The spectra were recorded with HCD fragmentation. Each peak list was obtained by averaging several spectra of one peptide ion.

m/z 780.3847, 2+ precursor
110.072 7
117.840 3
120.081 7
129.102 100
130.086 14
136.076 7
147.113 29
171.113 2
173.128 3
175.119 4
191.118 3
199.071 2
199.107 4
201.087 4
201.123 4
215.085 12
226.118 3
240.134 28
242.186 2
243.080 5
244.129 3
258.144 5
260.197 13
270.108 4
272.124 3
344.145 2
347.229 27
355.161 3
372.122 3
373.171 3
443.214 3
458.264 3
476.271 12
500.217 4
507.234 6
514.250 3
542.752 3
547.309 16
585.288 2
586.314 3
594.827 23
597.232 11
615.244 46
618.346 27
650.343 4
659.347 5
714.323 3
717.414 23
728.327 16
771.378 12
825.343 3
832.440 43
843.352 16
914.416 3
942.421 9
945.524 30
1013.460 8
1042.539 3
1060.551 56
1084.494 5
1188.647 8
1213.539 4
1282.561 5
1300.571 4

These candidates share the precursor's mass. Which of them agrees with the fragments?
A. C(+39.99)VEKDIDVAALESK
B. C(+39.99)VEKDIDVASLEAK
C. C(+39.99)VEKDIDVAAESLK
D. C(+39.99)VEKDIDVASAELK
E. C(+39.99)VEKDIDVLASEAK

C: C(+39.99)VEKDIDVAAESLK.

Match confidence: almost certain, 99%
Interpreted peaks:
129.102 → y1-H2O
1060.551 → y10
615.244 → b5
832.440 → y8
945.524 → y9
147.113 → y1
240.134 → internal EK-H2O
347.229 → y3
618.346 → y6
594.827 → y11++
717.414 → y7
728.327 → b6
547.309 → y5
843.352 → b7
130.086 → y1-NH3
260.197 → y2
771.378 → p-H2O++
215.085 → a2
476.271 → y4
597.232 → b5-H2O
942.421 → b8
1013.460 → b9
1188.647 → y11
507.234 → b9++
258.144 → internal EK
1084.494 → b10
1282.561 → b12-H2O
243.080 → b2
659.347 → y12++
500.217 → b4
201.123 → internal SL
650.343 → y12-H2O++
201.087 → internal AE
1300.571 → b12
1213.539 → b11
1042.539 → y10-H2O
914.416 → a8
272.124 → internal AAE
244.129 → internal KD
173.128 → internal SL-CO
458.264 → y4-H2O
542.752 → b10++
373.171 → internal EKD
586.314 → y11-NH3++
825.343 → b7-H2O
372.122 → b3
443.214 → internal DIDV
355.161 → internal EKD-H2O
242.186 → y2-H2O
344.145 → internal DID
171.113 → internal VA